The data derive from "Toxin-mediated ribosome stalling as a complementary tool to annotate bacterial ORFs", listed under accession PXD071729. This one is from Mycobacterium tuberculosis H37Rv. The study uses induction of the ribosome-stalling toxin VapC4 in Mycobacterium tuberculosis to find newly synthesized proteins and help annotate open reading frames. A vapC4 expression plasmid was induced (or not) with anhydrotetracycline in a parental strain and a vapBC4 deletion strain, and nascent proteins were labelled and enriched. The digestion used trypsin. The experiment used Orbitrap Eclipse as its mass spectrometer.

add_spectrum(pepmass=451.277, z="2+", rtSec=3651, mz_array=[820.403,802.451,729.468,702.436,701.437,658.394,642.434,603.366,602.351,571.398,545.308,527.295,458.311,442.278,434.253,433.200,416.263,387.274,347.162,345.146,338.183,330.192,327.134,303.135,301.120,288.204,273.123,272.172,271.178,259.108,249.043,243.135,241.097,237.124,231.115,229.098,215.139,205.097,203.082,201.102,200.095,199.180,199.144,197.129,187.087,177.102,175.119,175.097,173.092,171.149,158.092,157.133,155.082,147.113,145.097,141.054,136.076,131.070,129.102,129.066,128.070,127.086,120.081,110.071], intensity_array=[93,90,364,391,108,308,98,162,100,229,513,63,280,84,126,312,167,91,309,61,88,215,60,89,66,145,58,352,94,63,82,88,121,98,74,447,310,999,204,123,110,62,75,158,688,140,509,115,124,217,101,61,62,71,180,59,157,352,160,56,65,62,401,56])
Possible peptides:
1. ATSALAVIR, very strong
Modified residues: none | Matched intensity: 20% | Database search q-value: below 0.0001 | Protein match: Membrane protein (A4S10_03242, A0A066RUH0) | Protein positions: 11-19 | Taxon: Mycobacterium tuberculosis | Residues whose order the peaks leave open: A1-T2
Interpreted peaks:
145.097	a2
155.082	b2-H2O
158.092	y1-NH3
173.092	b2
175.119	y1
271.178	y2-NH3
288.204	y2
387.274	y3
442.278	parent-H2O++
458.311	y4
571.398	y5
642.434	y6
729.468	y7